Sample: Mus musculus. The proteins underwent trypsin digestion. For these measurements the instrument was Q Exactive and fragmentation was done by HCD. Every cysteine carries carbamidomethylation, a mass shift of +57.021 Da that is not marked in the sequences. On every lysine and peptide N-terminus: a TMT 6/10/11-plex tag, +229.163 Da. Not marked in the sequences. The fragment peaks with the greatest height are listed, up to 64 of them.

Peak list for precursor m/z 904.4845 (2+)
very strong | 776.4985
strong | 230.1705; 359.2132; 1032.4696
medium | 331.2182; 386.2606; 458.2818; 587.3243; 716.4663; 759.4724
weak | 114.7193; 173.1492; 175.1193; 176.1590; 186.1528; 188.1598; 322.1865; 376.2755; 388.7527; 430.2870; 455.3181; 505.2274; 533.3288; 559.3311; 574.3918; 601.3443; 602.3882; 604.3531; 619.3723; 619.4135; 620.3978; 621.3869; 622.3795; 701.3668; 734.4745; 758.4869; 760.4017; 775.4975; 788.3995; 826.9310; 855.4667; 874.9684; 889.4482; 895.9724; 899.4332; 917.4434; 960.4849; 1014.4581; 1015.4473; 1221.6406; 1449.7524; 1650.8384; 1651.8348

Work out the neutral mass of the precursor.
It comes to 1806.954 Da, via (m/z − 1.00728) × 2.

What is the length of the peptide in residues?
It has 11 residues.

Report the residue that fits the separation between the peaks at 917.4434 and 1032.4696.
The gap equals 115.0262 and corresponds to aspartate (D), which has a residue mass of 115.0269.

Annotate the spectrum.
y1 +R (175.1193), y2 +F (322.1865), y4 +PK (776.4985), y8 (1221.6406), y10 +VE (1449.7524), b1 +E (359.2132), b2 +V (458.2818), b3 +E (587.3243), b4 +N (701.3668), b5 +S (788.3995), b6 +E (917.4434), b7 +D (1032.4696), y4-H2O (758.4869), y4-NH3 (759.4724), b6-H2O (899.4332), b7-H2O (1014.4581), b7-NH3 (1015.4473), a1 (331.2182), a2 (430.2870), a3 (559.3311), a5 (760.4017), a6 (889.4482), p-NH3++ (895.9724), internal PK (455.3181), internal PKF (602.3882), tag ion (230.1705)

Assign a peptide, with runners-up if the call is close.
EVENSEDPKFR, 0.99